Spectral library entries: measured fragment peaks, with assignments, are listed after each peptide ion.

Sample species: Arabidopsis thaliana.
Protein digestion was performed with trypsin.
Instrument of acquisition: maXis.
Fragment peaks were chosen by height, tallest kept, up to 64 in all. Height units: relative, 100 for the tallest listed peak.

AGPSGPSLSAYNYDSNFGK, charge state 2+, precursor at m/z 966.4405
(370.170, 16) b(5)
(382.195, 13)
(386.201, 12)
(411.248, 13)
(552.252, 14)
(552.273, 18) y(5)
(568.211, 13)
(572.709, 35)
(617.791, 22)
(667.337, 60) b(8)
(677.350, 29)
(691.307, 12)
(696.346, 15)
(721.062, 16)
(736.360, 21) b(9)-H2O
(754.364, 16) b(9)
(781.860, 15) y(14)++
(798.254, 14)
(810.368, 15) y(15)++
(816.267, 22)
(818.843, 12)
(825.395, 14) b(10)
(834.274, 15)
(836.396, 16)
(846.695, 14)
(851.391, 12)
(869.387, 12)
(902.414, 62) y(17)++
(908.344, 12)
(911.340, 13)
(921.942, 14)
(926.413, 14) y(8)-H2O
(929.339, 12)
(938.438, 12)
(944.406, 25) y(8)
(947.355, 17)
(949.375, 15)
(954.436, 12)
(955.420, 62)
(956.455, 62)
(957.935, 43) precursor-NH3++
(959.476, 13)
(960.453, 12)
(960.486, 14)
(961.407, 13)
(964.466, 100)
(968.367, 13)
(968.907, 13)
(968.976, 59)
(970.518, 44)
(1033.517, 12)
(1069.967, 12)
(1108.480, 22)
(1143.554, 12)
(1150.470, 12)
(1178.511, 27) y(10)
(1186.523, 14)
(1207.517, 15)
(1222.511, 14)
(1265.557, 18) b(13)
(1266.546, 32)
(1459.611, 12)
(1562.694, 28) y(14)
(1619.729, 22) y(15)
Probability correct: 99%

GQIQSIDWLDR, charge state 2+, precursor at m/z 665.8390
(216.097, 14)
(234.143, 15)
(249.124, 23)
(260.196, 17)
(277.115, 15)
(298.138, 15)
(299.167, 17) b(3)
(301.150, 17)
(310.138, 15)
(331.233, 22)
(343.142, 17)
(357.173, 15)
(362.172, 15)
(371.192, 24)
(399.192, 20)
(406.160, 16)
(429.245, 55)
(435.271, 19)
(471.292, 34)
(486.256, 15)
(507.753, 21) y(8)-H2O++
(513.230, 29)
(514.213, 49)
(514.790, 15)
(517.282, 15)
(529.246, 17)
(549.254, 15)
(560.339, 49)
(584.369, 17)
(589.307, 66) y(4)
(617.298, 20)
(627.306, 19)
(648.329, 18)
(658.846, 19)
(668.322, 19)
(669.429, 56)
(691.379, 68)
(704.337, 30) y(5)
(747.376, 39)
(757.361, 26)
(761.413, 17)
(763.399, 21)
(780.495, 19)
(804.464, 48)
(818.438, 46)
(859.423, 18)
(860.458, 25)
(867.530, 30)
(904.450, 85) y(7)
(909.414, 15)
(919.490, 100)
(924.461, 22)
(944.518, 16)
(989.500, 43)
(1015.491, 32) y(8)-NH3
(1032.510, 22) y(8)
(1032.578, 15)
(1033.516, 22) y(8) 13C
(1042.458, 15)
(1053.501, 16)
(1057.497, 27)
(1119.603, 43)
(1145.596, 34) y(9)
(1206.637, 21)
Probability correct: 99%